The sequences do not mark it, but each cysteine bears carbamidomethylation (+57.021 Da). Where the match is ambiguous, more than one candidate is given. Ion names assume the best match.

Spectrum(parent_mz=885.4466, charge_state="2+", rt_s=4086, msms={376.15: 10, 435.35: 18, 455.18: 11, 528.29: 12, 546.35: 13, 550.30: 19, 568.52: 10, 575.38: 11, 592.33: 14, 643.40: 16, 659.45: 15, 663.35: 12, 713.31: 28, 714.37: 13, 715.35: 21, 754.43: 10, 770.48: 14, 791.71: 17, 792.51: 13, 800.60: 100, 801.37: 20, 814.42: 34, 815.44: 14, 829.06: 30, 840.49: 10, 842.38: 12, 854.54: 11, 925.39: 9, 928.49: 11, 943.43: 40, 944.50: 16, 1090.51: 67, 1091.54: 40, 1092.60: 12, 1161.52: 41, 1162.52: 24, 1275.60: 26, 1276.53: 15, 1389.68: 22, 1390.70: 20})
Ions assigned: y3 = 435.35 | y4 = 550.30 | b6-NH3 = 592.33 | b7-NH3 = 663.35 | y5 = 713.31 | y5 iso1 = 714.37 | y13 2+ = 800.60 | y6 = 814.42 | y6 iso1 = 815.44 | y14 2+ = 829.06 | a9 = 928.49 | y7 = 943.43 | y7 iso1 = 944.50 | y8 = 1090.51 | y8 iso1 = 1091.54 | y9 = 1161.52 | y9 iso1 = 1162.52 | y10 = 1275.60 | y10 iso1 = 1276.53 | y11 = 1389.68 | y11 iso1 = 1390.70
Peptide matches:
* IGPLNNAFETYDLFR - 0.99
Elemental formula: C82H120N20O24
Cleavages seen: 11 of 14
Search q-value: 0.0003
Protein: Transmembrane 9 superfamily member (TCDM_04145, V5DII3)
Location: 45-59
Taxon: Trypanosoma cruzi
Observed mass: 1768.879 Da

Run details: Material from Trypanosoma cruzi Dm28c was analysed. Conditions of this sample: strain: Dm28c; genotype: wild type. For digestion, trypsin was used. The data come from LTQ Orbitrap XL ETD. Expect fragment mass errors of up to 0.5 m/z.